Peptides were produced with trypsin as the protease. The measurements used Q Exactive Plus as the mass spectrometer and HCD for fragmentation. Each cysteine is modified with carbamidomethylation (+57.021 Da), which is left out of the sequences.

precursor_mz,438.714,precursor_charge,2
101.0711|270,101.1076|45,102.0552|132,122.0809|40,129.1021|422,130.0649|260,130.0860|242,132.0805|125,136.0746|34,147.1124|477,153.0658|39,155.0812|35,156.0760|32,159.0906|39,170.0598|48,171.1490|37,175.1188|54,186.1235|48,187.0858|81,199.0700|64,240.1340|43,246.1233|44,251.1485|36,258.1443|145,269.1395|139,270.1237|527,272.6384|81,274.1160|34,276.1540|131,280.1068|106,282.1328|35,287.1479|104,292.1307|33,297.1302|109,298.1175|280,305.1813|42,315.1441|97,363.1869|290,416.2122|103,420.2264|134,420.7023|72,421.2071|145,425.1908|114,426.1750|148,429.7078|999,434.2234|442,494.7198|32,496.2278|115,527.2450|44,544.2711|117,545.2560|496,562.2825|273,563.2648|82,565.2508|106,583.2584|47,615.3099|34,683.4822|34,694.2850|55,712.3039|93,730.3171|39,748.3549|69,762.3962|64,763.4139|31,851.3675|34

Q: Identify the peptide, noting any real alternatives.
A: QWQASEK, probability 0.99

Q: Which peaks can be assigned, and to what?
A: 147.1124 [y1+]; 276.1540 [y2+]; 363.1869 [y3+]; 434.2234 [y4+]; 562.2825 [y5+]; 748.3549 [y6+]; 315.1441 [b2+]; 730.3171 [b6+]; 129.1021 [y1-H2O+]; 130.0860 [y1-NH3+]; 258.1443 [y2-H2O+]; 416.2122 [y4-H2O+]; 544.2711 [y5-H2O+]; 545.2560 [y5-NH3+]; 272.6384 [y5-H2O++]; 297.1302 [b2-H2O+]; 298.1175 [b2-NH3+]; 425.1908 [b3-H2O+]; 426.1750 [b3-NH3+]; 496.2278 [b4-H2O+]; 583.2584 [b5-H2O+]; 712.3039 [b6-H2O+]; 101.0711 [a1+]; 287.1479 [a2+]; 429.7078 [p-H2O++]; 101.1076 [imm K]; 102.0552 [imm E]; 159.0906 [imm W]

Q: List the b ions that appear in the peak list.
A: b2 and b6.

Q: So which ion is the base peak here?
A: m/z 429.7078 corresponds to p-H2O++, i.e. the whole peptide after loss of water.

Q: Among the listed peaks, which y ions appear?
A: y1, y2, y3, y4, y5 and y6.

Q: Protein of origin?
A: PsbP C-terminal domain-containing protein (MARPO_0008s0145, A0A2R6XMQ8), residues 263 to 269.